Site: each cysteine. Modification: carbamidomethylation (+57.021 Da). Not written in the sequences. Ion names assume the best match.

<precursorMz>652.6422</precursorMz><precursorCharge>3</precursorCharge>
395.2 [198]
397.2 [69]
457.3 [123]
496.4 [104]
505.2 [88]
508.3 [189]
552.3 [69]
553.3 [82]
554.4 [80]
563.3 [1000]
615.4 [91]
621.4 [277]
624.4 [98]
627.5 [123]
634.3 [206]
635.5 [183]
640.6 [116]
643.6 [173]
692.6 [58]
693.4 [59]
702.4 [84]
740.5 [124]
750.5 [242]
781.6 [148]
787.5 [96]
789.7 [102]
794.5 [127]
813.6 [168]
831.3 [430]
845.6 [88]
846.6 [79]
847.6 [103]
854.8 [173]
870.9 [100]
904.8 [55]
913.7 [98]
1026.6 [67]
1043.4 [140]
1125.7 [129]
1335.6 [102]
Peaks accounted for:
395.2: y3
457.3: y7++
508.3: y4
563.3: y9++
621.4: y5
702.4: b6
740.5: y12-H2O++
750.5: y6
781.6: b13++
831.3: b7
1043.4: b9
1125.7: y9
1335.6: b11
Assignment: LTEDQDEPDYELITFK, probability 0.99
PTMs: none
Mass error: +0.0 ppm
Intensity explained: 53%
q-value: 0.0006
Species: Staphylococcus aureus

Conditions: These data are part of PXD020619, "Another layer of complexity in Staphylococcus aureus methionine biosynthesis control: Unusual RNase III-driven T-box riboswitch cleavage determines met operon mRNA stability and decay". The sample under study is from Staphylococcus aureus subsp. aureus str. Newman. Experimental condition: strain: Newman; material: cells; medium: chemically defined medium without methionine; treatment: methionine addition after methionine deprivation; dose: 10 mM methionine. The proteins had been digested by trypsin. Low-resolution MS/MS; allow 0.5 m/z on fragment masses.